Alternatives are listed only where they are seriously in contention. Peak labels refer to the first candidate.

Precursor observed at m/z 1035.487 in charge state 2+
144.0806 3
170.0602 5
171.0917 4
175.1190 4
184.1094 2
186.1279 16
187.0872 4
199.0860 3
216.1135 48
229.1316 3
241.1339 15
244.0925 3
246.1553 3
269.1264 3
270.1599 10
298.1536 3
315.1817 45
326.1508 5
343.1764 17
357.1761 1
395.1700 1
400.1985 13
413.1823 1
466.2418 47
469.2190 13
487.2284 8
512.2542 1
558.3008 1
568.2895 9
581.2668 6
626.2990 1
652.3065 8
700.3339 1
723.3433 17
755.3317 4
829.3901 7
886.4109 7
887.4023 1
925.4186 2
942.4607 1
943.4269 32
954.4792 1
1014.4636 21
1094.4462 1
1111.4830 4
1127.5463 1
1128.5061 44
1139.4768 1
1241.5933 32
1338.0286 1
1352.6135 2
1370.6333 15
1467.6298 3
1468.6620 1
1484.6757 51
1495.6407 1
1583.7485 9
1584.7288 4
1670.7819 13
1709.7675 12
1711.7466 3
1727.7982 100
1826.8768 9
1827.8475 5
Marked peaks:
mz,ion
175.1190,y1
246.1553,y2
466.2418,y4
581.2668,y5
652.3065,y6
723.3433,y7
886.4109,y8
943.4269,y9
1014.4636,y10
1128.5061,y11
1241.5933,y12
1370.6333,y13
1484.6757,y14
1583.7485,y15
1670.7819,y16
1727.7982,y17
1826.8768,y18
343.1764,b2
400.1985,b3
487.2284,b4
700.3339,b6
829.3901,b7
942.4607,b8
1127.5463,b10
229.1316,y2-NH3
925.4186,y9-H2O
1111.4830,y11-NH3
1352.6135,y13-H2O
469.2190,b4-H2O
568.2895,b5-H2O
216.1135,a1
315.1817,a2
244.0925,internal-NE
357.1761,internal-NEL
Proposed peptide: [Carbamidomethyl]-WVGSVNELNAGYAADGYAR
Probability: 50%
Alternative assignments: none found

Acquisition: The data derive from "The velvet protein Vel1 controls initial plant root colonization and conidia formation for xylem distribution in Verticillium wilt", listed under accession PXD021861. This sample is of Verticillium dahliae JR2 origin. The study characterises the four velvet proteins of the plant-pathogenic fungus Verticillium dahliae (Vel1, Vel2, Vel3, Vos1) in development, secondary metabolism and tomato infection. For the proteomics part, GFP-tagged velvet proteins were affinity-purified from vegetative mycelium with GFP-Trap beads and compared with free GFP and wild-type controls to find interaction partners. Sample details: strain: JR2; material: mycelium; medium: potato dextrose medium; time: 72 h growth; extract: GFP-Trap affinity pull-down. The proteins underwent trypsin digestion. Data were collected on Q Exactive HF. The peak lists were processed by MaxQuant, which moves fragments of known charge to their 1+ m/z.